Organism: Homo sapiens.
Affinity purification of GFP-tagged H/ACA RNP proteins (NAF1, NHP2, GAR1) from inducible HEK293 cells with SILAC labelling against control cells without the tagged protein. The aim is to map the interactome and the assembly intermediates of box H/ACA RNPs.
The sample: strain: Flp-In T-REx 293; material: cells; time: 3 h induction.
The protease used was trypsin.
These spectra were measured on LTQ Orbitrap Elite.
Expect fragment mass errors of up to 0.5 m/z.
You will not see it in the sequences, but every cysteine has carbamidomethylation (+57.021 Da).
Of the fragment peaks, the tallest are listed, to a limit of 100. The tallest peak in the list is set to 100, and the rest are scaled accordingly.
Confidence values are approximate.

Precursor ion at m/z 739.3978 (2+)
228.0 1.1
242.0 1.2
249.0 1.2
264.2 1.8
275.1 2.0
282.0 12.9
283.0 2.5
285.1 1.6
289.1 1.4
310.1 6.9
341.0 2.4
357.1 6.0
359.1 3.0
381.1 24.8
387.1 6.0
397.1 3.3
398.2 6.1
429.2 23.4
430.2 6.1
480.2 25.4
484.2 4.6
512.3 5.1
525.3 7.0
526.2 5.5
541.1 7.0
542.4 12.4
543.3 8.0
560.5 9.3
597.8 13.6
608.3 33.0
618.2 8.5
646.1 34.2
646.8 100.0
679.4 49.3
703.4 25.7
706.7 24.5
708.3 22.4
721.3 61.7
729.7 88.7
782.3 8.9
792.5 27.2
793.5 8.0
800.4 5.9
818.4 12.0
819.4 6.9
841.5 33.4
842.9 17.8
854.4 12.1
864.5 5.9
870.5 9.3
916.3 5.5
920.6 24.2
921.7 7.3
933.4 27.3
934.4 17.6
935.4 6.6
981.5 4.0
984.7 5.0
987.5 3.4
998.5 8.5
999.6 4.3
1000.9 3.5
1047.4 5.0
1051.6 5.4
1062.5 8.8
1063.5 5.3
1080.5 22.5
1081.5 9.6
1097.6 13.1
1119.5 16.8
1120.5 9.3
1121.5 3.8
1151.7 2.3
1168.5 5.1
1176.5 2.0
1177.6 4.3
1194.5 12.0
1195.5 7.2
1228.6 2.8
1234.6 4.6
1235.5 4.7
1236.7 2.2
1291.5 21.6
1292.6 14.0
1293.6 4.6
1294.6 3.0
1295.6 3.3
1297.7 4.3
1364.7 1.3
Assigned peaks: 310.1 (y2) | 381.1 (b4-NH3 or y3) | 398.2 (b4) | 480.2 (y4) | 541.1 (b5-NH3) | 597.8 (y10++) | 608.3 (y5) | 679.4 (y6) | 782.3 (b7-NH3) | 792.5 (y7) | 793.5 (y7 M+1) | 870.5 (b8) | 920.6 (y8) | 921.7 (y8 M+1) | 981.5 (b9-NH3) | 998.5 (b9) | 999.6 (b9 M+1) | 1062.5 (y9-H2O) | 1080.5 (y9) | 1081.5 (y9 M+1) | 1097.6 (b10) | 1151.7 (b11-NH3) | 1168.5 (b11) | 1176.5 (y10-H2O) | 1177.6 (y10-NH3) | 1194.5 (y10) | 1195.5 (y10 M+1) | 1297.7 (b12) | 1364.7 (y12)
Suggested sequence: IGLNCQLAQVAER[+6.0201] (99%)
Formula: C55[13C]6H106N20O20S; Calculated mass: 1476.7814 Da; Precursor error: -0.3 ppm; Cleavages seen: 11 of 12; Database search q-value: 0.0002; Protein: Beta-galactosidase (lacZ, P00722); Residues: 883-895; Measured neutral mass: 1476.781 Da